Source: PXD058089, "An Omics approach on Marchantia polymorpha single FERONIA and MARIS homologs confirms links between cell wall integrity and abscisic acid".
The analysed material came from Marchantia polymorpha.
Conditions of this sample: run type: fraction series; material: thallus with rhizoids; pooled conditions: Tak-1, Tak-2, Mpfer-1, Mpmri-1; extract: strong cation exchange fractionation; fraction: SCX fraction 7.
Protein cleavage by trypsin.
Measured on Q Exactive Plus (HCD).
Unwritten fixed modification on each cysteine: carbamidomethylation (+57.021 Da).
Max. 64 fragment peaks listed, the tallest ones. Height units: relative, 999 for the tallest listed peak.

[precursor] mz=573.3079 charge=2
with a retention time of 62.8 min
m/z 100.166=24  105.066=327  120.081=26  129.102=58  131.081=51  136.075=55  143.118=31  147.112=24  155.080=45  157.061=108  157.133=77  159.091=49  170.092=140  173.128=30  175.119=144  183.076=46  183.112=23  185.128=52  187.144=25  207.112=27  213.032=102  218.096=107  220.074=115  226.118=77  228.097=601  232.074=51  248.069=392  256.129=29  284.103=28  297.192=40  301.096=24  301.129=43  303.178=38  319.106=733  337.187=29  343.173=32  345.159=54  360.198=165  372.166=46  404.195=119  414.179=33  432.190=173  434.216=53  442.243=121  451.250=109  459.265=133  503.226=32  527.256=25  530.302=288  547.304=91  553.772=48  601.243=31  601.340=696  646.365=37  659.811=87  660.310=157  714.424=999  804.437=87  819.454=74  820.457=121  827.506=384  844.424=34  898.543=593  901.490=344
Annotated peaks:
m/z 157.13: internal AI-CO
m/z 175.12: y1
m/z 185.13: internal AI
m/z 220.07: a2
m/z 232.07: internal CA
m/z 248.07: b2
m/z 301.10: b3-H2O
m/z 303.18: y2
m/z 319.11: b3
m/z 343.17: y3-NH3
m/z 345.16: internal CAI
m/z 360.20: y3
m/z 404.20: a4
m/z 414.18: b4-H2O
m/z 432.19: b4
m/z 442.24: y4-NH3
m/z 459.27: y4
m/z 530.30: y5
m/z 601.34: y6
m/z 714.42: y7
m/z 827.51: y8
m/z 898.54: y9
Interpretation: SCAILAAVGQR
Certainty: 0.99
Runners-up: none in contention
Modified residues: only the fixed ones
Calculated monoisotopic mass: 1144.6023 Da
Error: -0.9 ppm
Share of listed intensity explained: 61%
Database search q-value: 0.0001
Source protein: ACT domain-containing protein (AXG93_3491s1010, A0A176VPN1)
Protein positions: 507-517
Protein's organism: Marchantia polymorpha
Neutral mass: 1144.601 Da